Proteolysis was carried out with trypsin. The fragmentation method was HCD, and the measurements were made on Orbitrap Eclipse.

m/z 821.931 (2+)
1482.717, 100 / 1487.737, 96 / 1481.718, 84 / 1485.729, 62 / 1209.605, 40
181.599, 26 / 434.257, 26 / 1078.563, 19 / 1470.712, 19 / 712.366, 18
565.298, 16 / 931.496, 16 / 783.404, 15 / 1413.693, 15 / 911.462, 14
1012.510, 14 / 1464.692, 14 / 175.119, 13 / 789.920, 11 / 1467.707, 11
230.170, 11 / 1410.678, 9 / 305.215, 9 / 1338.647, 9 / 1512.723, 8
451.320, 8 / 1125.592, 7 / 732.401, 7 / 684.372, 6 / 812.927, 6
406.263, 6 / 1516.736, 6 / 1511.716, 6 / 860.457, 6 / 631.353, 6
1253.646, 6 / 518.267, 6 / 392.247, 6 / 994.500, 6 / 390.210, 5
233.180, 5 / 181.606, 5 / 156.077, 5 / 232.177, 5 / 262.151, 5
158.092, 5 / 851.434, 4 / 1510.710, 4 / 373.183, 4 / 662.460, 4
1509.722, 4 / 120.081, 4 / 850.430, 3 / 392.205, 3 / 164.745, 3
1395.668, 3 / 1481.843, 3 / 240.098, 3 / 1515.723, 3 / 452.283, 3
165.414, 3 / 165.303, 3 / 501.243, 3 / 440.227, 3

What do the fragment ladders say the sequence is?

Neutral precursor mass: 1641.847 Da, from m/z 821.931 at charge 2+.

y series from the C-terminal end, starting value H2O + H+ (19.018):
y1 175.119: +156.101 = R
y2 262.151: +87.032 = S
y3 390.210: +128.059 = Q
y4 518.267: +128.057 = Q
y5 631.353: +113.086 = L/I
y6 732.401: +101.048 = T
y7 860.457: +128.056 = Q
y8 931.496: +71.039 = A
y9 1078.563: +147.067 = F
y10 1209.605: +131.042 = M
Last y ion to whole peptide (MH+): 433.25 = E with the terminal +304.21

b series, N-terminal end first, starting from the mass of a proton (1.007):
b1 434.257: +433.250 = E with the terminal +304.21
b2 565.298: +131.041 = M
b3 712.366: +147.068 = F
b4 783.404: +71.038 = A
b5 911.462: +128.058 = Q
b6 1012.510: +101.048 = T
b7 1125.592: +113.082 = L/I
b8 1253.646: +128.054 = Q
Step from the final b ion to the whole peptide (MH+ - H2O): 371.20 = a stretch that the mass alone does not identify

The peptide that matches is (tmtpro)-EMFAQTLQQSR, with a calculated mass of 1641.847 Da. The steps do not tell L from I, so the letters chosen there are not shown by the ladders.

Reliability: confident, 99%
Peak assignments: y10 (1209.605), b1 (434.257), y9 (1078.563), b3 (712.366), b2 (565.298), y8 (931.496), b4 (783.404), b5 (911.462), b6 (1012.510), y1 (175.119), cleaved tag (305.215), b7 (1125.592), y6 (732.401), a3 (684.372), prec-18^2 (812.927), a1 (406.263), y7 (860.457), y5 (631.353), b8 (1253.646), y4 (518.267), b6-18 (994.500), y3 (390.210), y2 (262.151), y1-17 (158.092), y3-17 (373.183), immonium F (120.081), y4-17 (501.243)